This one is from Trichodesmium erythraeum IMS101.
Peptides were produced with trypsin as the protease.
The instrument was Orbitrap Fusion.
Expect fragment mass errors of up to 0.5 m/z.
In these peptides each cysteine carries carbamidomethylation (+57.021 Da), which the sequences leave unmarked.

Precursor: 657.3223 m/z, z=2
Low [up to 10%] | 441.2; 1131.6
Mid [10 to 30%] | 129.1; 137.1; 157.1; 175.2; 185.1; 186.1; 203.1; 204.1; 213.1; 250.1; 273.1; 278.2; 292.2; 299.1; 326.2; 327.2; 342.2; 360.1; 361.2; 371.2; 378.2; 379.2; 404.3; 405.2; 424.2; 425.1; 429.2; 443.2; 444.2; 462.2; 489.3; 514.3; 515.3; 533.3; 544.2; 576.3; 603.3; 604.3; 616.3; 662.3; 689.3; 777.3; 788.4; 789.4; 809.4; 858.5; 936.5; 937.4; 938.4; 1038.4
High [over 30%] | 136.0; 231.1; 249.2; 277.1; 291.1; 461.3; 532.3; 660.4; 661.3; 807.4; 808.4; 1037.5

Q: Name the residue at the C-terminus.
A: K, lysine.

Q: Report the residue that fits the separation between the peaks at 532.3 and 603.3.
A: With a residue mass of 71.0, alanine (A) matches the gap of 71.0.

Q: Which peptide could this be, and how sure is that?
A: FETEFGAAGLSGK
Match confidence: near certain
Also possible: none close

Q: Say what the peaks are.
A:
y1-H2O+	129.1
y2+	204.1
a2+	249.2
y3-H2O+	273.1
b2+	277.1
y3+	291.1
b3-H2O+	360.1
b3+	378.2
y4+	404.3
y5-H2O+	443.2
y5-NH3+	444.2
y5+	461.3
y5+ M+1	462.2
y6-H2O+	514.3
y6-NH3+	515.3
y6+	532.3
y6+ M+1	533.3
y7+	603.3
y8+	660.4
y8+ M+1	661.3
y9+	807.4
y10+	936.5
y10+ M+1	937.4
y11+	1037.5